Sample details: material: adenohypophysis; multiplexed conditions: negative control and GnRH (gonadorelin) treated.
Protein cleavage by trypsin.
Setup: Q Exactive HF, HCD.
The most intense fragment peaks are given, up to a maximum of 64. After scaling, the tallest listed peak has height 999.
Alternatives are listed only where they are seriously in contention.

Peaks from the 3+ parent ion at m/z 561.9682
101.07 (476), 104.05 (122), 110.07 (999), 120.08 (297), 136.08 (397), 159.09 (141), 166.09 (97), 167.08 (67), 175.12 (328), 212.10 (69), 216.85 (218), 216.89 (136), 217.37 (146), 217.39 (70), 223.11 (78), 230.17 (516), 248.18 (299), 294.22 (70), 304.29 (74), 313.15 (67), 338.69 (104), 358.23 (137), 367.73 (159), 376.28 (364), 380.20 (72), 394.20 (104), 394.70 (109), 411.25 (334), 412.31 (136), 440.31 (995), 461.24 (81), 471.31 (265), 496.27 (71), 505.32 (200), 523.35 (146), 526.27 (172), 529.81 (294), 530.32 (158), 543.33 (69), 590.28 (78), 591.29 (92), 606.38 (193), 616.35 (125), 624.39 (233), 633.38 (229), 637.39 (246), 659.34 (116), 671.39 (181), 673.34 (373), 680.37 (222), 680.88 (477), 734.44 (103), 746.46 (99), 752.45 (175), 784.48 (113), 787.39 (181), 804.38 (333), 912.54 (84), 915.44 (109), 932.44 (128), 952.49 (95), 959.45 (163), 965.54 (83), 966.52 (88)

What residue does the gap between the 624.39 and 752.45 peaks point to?
The difference is 128.06, which corresponds to glutamine (Q), residue mass 128.06.

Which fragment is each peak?
Imm-H = 110.07 | b2 = 440.31 | intact tag = 230.17 | Imm-Q = 101.07 | y5 = 673.34 | y3 = 411.25 | y6 = 804.38 | y1 = 175.12 | Imm-F = 120.08 | b4 = 624.39 | b4-H2O = 606.38 | b5 = 752.45 | y4 = 526.27 | a2 = 412.31 | y7 = 932.44 | Imm-M = 104.05 | b5-H2O = 734.44 | int PSQ = 313.15

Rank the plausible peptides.
  [TMT6plex]-PLPSQQMFDHVR	99%

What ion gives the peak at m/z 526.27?
Assignment for m/z 526.27: y4, i.e. the last 4 residues (DHVR), charge 1+.

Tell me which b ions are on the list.
b2, b4 and b5.

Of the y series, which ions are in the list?
y1, y3, y4, y5, y6 and y7.